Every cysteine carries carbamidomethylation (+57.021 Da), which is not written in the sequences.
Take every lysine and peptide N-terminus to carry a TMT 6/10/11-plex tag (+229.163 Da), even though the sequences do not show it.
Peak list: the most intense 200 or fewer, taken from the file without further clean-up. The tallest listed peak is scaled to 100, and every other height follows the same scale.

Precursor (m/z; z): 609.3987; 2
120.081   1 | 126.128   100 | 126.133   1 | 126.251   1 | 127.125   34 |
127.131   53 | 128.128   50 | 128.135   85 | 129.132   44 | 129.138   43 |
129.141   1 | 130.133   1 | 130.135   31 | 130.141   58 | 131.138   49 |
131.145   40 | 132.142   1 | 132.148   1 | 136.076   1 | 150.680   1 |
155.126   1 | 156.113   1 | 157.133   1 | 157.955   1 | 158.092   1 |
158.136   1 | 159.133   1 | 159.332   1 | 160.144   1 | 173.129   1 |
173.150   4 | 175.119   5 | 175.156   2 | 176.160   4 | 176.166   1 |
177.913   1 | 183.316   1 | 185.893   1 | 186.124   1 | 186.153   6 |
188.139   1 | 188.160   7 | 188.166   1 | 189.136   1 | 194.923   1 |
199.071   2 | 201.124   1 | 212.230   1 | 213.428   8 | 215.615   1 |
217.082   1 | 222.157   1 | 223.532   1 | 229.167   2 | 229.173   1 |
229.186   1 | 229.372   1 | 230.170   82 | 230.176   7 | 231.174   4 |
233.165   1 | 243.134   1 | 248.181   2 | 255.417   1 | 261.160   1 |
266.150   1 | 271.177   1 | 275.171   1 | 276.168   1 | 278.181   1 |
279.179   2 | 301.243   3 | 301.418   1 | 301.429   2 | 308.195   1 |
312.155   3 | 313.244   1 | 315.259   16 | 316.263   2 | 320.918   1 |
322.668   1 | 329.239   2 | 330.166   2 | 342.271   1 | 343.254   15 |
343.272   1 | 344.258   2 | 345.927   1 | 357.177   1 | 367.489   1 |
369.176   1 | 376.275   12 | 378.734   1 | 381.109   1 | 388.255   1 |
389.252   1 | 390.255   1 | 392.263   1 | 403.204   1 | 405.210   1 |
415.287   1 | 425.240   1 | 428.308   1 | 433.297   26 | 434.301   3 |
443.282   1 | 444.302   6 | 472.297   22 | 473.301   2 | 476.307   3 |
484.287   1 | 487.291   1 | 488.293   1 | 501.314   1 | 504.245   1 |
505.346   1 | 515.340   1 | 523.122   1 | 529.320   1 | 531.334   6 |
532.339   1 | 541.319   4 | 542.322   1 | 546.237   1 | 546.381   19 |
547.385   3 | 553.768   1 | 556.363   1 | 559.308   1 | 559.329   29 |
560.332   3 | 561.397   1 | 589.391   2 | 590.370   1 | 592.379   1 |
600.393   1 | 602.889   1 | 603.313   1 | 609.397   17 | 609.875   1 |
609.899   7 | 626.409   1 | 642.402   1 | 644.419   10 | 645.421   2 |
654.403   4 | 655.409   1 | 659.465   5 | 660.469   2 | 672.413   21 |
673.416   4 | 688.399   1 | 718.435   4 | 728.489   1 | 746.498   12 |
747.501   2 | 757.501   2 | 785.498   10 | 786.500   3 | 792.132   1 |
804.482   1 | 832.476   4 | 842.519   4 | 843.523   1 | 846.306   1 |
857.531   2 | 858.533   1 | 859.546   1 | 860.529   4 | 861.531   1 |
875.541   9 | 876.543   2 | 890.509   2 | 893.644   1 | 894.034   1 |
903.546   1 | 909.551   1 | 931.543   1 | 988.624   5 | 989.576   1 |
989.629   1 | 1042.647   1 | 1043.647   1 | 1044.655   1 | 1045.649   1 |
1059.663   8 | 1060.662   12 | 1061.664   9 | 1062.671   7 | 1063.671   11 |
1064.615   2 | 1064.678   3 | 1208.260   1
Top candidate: LESLLGK
Probability correct: 55%
Next best: LESLIGK 35%; LESILGK 10%
The I/L forms fit the peaks equally well.
Precursor neutral mass: 1216.783 Da
Fragment matches for the leading candidate: 126.128 reporter, 128.135 reporter, 230.170 cleaved tag, 130.141 reporter, 127.131 reporter, 128.128 reporter, 131.138 reporter, 129.132 reporter, 129.138 reporter, 131.145 reporter, 127.125 reporter, 130.135 reporter, 559.329 b3, 433.297 y2, 472.297 b2, 672.413 b4, 546.381 y3, 609.397 parent²⁺, 315.259 a1, 343.254 b1, 746.498 y5, 376.275 y1, 644.419 a4, 785.498 b5, 875.541 y6, 609.899 parent²⁺+i, 444.302 a2, 531.334 a3, 659.465 y4, 231.174 cleaved tag+i, 673.416 b4+i, 842.519 b6, 541.319 b3-H2O, 654.403 b4-H2O, 560.332 b3+i, 434.301 y2+i, 547.385 y3+i, 312.155 internal-ESL-H2O, 786.500 b5+i, 857.531 y6-H2O, 645.421 a4+i, 747.501 y5+i, 876.543 y6+i, 473.301 b2+i, 330.166 internal-ESL, 199.071 internal-ES-H2O, 344.258 b1+i, 757.501 a5, 316.263 a1+i, 660.469 y4+i, 217.082 internal-ES, 132.142 reporter+i, 201.124 internal-SL, 843.523 b6+i, 542.322 b3-H2O+i, 728.489 y5-H2O, 130.133 reporter, 532.339 a3+i, 126.133 reporter, 655.409 b4-H2O+i, 173.129 internal-SL-CO, 132.148 reporter+i, 858.533 y6-H2O+i, 129.141 reporter, 600.393 parent-H2O²⁺, 415.287 y2-H2O
Probably co-isolated: VFLENVIR [z=2] - 175.119 y1, 476.307 b2, 501.314 y4, 589.391 b3, 718.435 b4, 832.476 b5, 890.509 y7, 931.543 b6

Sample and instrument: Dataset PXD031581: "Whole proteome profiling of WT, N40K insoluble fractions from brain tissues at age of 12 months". The sample was obtained from Mus musculus. The sample: run type: fraction series; material: hippocampus; time: 12 months of age; extract: RIPA-insoluble fraction (8 M urea, 2% SDS); tmt mix: wild type and N40K transgenic; fraction: 34. Protease used: trypsin. The fragmentation method was HCD, and the measurements were made on Q Exactive HF.